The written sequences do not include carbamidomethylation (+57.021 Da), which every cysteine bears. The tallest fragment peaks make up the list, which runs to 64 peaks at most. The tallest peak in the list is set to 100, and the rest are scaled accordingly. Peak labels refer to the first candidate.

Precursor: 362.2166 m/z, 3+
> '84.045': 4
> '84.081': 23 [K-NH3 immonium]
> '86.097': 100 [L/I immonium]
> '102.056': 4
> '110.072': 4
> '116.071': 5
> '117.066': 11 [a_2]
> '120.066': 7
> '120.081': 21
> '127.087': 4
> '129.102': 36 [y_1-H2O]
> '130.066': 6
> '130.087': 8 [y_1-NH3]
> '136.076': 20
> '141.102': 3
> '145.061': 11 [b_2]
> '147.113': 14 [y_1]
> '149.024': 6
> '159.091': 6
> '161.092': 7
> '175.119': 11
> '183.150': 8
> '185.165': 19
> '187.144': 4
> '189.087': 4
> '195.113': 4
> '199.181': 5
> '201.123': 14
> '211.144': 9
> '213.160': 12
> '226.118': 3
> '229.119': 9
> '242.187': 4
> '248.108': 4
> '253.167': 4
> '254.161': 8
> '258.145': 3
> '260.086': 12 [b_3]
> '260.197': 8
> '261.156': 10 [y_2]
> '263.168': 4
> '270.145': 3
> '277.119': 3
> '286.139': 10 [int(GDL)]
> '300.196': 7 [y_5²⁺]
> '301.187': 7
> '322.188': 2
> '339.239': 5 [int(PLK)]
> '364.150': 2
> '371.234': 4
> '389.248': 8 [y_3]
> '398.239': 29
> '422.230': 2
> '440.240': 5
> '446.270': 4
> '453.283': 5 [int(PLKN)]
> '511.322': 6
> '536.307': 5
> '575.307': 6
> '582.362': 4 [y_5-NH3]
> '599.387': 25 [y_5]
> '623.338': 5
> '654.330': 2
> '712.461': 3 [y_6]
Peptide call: SGDLLPLKNK
Certainty: 65%
Alternative assignments: SGDILPLKNK - 30%
Neutral mass: 1083.628 Da

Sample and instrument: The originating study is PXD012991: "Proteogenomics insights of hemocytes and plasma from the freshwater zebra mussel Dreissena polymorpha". This sample is of Dreissena polymorpha origin. Digestion: trypsin. Spectra were acquired on Q Exactive.